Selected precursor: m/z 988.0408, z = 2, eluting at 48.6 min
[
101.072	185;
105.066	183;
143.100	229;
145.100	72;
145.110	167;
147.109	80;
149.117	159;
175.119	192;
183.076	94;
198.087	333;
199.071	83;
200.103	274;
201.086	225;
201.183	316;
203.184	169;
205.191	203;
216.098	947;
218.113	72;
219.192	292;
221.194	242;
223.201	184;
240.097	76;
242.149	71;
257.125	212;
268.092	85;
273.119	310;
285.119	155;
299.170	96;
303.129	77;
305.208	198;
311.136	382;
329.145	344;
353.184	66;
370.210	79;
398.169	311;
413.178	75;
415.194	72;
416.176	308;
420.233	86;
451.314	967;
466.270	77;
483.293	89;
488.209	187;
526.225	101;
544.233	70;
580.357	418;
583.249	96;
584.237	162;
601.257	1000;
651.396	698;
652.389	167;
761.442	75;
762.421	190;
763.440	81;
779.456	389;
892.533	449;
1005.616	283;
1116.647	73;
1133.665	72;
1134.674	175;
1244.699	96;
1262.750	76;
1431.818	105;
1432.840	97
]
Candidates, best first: {"[+42.0106]-ASQSQGIQQLLQAEK[+304.2054]": 0.99}
Mods: acetylation on the N-terminus and an iTRAQ 8-plex tag on K15 | Chemical formula: C77[13C]7H143N24[15N]O29 | Monoisotopic mass: 1974.0689 Da | Matched intensity: 69% | Precursor neutral mass: 1974.067 Da | Order not shown by the fragments: A1-S2, I7-Q8
Marked peaks: 101.072 [imm Q]; 183.076 [b2-H2O]; 198.087 [internal SQ-H2O]; 200.103 [internal QA]; 201.086 [b2]; 216.098 [internal SQ]; 242.149 [internal IQ]; 257.125 [internal QQ]; 273.119 [internal SQG]; 285.119 [internal SQS-H2O]; 299.170 [internal QGI]; 303.129 [internal SQS]; 311.136 [b3-H2O]; 329.145 [b3]; 398.169 [b4-H2O]; 416.176 [b4]; 451.314 [y1]; 483.293 [internal IQQL]; 526.225 [b5-H2O]; 544.233 [b5]; 580.357 [y2]; 583.249 [b6-H2O]; 584.237 [b6-NH3]; 601.257 [b6]; 651.396 [y3]; 761.442 [y4-H2O]; 762.421 [y4-NH3]; 779.456 [y4]; 892.533 [y5]; 1005.616 [y6]; 1116.647 [y7-NH3]; 1133.665 [y7]; 1244.699 [y8-NH3]; 1431.818 [y10]

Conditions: Protein digestion was performed with trypsin. Data were collected on Q Exactive.